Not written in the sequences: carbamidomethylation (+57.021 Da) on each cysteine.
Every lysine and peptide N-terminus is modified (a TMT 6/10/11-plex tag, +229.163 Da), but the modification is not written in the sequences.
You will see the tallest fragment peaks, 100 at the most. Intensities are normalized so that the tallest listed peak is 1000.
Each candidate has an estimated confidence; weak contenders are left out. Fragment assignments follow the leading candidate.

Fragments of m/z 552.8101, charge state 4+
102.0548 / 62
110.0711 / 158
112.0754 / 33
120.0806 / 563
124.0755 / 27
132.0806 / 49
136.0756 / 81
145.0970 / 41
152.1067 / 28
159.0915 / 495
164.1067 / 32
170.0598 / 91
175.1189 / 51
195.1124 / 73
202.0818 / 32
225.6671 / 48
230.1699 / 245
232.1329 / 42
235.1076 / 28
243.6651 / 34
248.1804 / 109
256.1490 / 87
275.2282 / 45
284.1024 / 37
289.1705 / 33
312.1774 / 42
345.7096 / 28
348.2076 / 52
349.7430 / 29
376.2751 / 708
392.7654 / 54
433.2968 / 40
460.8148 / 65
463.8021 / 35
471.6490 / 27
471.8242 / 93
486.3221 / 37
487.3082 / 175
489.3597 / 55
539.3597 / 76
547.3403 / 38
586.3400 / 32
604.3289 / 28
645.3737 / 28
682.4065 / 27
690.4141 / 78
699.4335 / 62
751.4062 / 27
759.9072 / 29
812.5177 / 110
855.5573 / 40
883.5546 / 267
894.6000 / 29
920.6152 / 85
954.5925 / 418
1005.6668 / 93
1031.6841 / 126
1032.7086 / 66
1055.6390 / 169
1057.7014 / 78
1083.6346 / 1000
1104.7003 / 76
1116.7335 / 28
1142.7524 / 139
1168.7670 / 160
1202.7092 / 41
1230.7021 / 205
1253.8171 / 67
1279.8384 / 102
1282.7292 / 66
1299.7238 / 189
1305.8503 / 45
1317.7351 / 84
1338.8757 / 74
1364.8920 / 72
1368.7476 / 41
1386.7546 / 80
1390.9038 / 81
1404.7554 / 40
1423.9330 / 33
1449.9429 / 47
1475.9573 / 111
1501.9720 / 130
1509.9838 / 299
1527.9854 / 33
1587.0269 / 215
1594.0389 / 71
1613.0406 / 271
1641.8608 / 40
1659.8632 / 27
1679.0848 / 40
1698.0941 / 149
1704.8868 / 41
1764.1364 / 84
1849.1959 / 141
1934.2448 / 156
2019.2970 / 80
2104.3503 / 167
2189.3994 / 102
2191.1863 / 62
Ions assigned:
y1: 376.2751
y3: 690.4141
y3^2+: 345.7096
b4: 699.4335
b5: 812.5177
b6: 883.5546
b7: 954.5925
b8: 1083.6346
b9: 1230.7021
b10: 1317.7351
b11: 1404.7554
b12^2+: 759.9072
b13: 1704.8868
y2-H2O: 486.3221
y2-NH3: 487.3082
b4-NH3: 682.4065
b10-H2O: 1299.7238
b11-H2O: 1386.7546
a6: 855.5573
a8: 1055.6390
a9: 1202.7092
SN internal: 202.0818
FS internal: 235.1076
immonium E: 102.0548
immonium F: 120.0806
immonium W: 159.0915
whole tag: 230.1699
Call: RLEALAAEFSSNWQK
P(correct): 99%
Mods: only the fixed ones; Molecular formula: C94[13C]8H160N24[15N]2O28; Monoisotopic mass: 2207.2104 Da; Precursor mass error: +0.4 ppm; Share of listed intensity explained: 49%; Bond coverage: 11 of 14; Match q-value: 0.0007; Protein: SUN domain-containing protein 2 (SUN2, Q9UH99); Residues: 286-300; Species: Homo sapiens; Observed mass: 2207.211 Da

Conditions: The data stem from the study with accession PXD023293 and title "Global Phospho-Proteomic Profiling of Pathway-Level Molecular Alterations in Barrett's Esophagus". The sample analysed here came from Homo sapiens. Enzyme used for proteolysis: trypsin. Instrument | Q Exactive HF-X. The peak lists were processed by MaxQuant, which moves fragments of known charge to their 1+ m/z.